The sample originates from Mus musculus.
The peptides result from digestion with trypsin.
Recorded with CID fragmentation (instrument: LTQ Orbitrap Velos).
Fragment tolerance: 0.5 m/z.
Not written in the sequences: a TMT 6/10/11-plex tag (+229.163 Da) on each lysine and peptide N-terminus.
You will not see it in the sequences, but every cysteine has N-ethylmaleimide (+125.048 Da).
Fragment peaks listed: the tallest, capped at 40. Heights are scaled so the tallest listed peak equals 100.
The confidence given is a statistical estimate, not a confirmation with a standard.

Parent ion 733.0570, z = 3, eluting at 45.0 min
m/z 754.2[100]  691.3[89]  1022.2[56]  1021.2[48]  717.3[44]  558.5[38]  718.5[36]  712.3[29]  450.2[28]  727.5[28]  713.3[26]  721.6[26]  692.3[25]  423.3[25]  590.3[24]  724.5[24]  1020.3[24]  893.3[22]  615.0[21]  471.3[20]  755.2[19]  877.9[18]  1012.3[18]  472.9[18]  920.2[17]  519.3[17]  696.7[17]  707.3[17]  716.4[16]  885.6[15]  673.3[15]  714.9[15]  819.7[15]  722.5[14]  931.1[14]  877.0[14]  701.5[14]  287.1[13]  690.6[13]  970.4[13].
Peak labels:
* 423.3 = b3²⁺
* 472.9 = b4²⁺
* 558.5 = b6²⁺
* 615.0 = b7²⁺
* 673.3 = y5-H2O
* 691.3 = y5
* 692.3 = y5 M+1
* 696.7 = b8²⁺
* 716.4 = b2
* 754.2 = b9²⁺
* 819.7 = b10²⁺
* 893.3 = b11²⁺
* 920.2 = y13²⁺
* 1012.3 = b13²⁺
Match: EKEVGNLYDMFHTR
Confidence: secure
Not ruled out: n/a
Modifications: only the fixed ones
Chemical formula: C92[13C]8H155N23[15N]2O28S
Calculated monoisotopic mass: 2196.1403 Da
Neutral mass: 2196.149 Da